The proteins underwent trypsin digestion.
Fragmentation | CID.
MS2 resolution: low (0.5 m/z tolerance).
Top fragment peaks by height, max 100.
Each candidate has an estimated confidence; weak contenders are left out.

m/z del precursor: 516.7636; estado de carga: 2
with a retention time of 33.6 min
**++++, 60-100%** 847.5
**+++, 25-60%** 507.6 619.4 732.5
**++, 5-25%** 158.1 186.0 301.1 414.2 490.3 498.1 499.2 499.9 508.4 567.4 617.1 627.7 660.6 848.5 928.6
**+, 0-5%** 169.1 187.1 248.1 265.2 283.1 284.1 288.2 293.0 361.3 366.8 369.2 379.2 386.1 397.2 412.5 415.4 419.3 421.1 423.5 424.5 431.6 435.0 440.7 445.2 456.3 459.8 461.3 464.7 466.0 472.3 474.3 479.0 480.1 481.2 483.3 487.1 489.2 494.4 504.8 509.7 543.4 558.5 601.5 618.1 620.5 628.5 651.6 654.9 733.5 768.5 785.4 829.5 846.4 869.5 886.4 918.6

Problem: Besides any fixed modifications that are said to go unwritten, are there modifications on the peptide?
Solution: The answer is no.

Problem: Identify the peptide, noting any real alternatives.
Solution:
1. NADIEEITK	99%

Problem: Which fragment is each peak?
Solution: 158.1 [a2]; 169.1 [b2-NH3]; 186.0 [b2]; 248.1 [y2]; 301.1 [b3]; 361.3 [y3]; 397.2 [b4-NH3]; 414.2 [b4]; 415.4 [b4 M+1]; 459.8 [y8++]; 472.3 [y4-H2O]; 490.3 [y4]; 507.6 [prec-H2O++]; 543.4 [b5]; 619.4 [y5]; 620.5 [y5 M+1]; 732.5 [y6]; 733.5 [y6 M+1]; 785.4 [b7]; 829.5 [y7-H2O]; 847.5 [y7]; 848.5 [y7 M+1]; 886.4 [b8]; 918.6 [y8]

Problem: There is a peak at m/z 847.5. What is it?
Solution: m/z 847.5 is due to y7, that is, the last 7 residues (DIEEITK), charge 1+.

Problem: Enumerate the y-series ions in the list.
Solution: y2, y3, y4, y5, y6, y7 and y8.